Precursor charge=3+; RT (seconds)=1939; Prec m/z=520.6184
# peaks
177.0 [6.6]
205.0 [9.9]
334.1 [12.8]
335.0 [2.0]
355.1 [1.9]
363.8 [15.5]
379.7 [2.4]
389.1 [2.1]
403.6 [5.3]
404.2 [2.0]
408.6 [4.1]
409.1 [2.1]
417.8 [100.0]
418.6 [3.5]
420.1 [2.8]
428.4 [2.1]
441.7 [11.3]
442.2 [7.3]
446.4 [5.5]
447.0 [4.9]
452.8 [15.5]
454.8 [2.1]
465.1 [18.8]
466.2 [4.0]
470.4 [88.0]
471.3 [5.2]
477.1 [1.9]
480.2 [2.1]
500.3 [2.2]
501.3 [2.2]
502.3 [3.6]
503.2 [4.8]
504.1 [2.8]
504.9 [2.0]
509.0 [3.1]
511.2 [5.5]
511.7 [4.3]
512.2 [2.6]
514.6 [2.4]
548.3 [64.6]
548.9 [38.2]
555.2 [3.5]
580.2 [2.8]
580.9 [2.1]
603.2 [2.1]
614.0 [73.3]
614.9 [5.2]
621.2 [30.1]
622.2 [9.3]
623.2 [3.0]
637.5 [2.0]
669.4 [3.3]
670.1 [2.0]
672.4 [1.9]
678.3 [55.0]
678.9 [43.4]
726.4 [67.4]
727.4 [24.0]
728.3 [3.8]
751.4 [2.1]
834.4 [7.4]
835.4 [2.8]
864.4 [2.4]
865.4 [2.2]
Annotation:
y4: 500.3
y6 +PE: 726.4
y6^2+: 363.8
y7^2+ +R: 441.7
y8^2+ +G: 470.4
y10^2+ +GV: 548.3
y11^2+ +M: 614.0
y12^3+ +E: 452.8
b2 +GF: 205.0
b3 +E: 334.1
b4 +M: 465.1
b6 +GV: 621.2
b8 +GR: 834.4
b8^2+: 417.8
b11^2+ +PEV: 580.2
b6-H2O: 603.2
y12^2+ or b7: 678.3
b6 iso1: 622.2
y6 iso1: 727.4
b8 iso1: 835.4
Possible identities: {"GFEMGVGRPEVIIR": "almost certain, 99%"}
Modified residues: none
Explained intensity: 74%
Bond coverage: 8 of 13
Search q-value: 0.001

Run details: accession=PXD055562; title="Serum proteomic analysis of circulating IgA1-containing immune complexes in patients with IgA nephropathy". Recorded for this sample: organism: Homo sapiens; material: blood serum; extract: polymeric IgA1 fraction. Protein digestion was performed with trypsin. Data acquired on LTQ Orbitrap Velos. Fragments were measured at unit resolution, so match them within 0.5 m/z.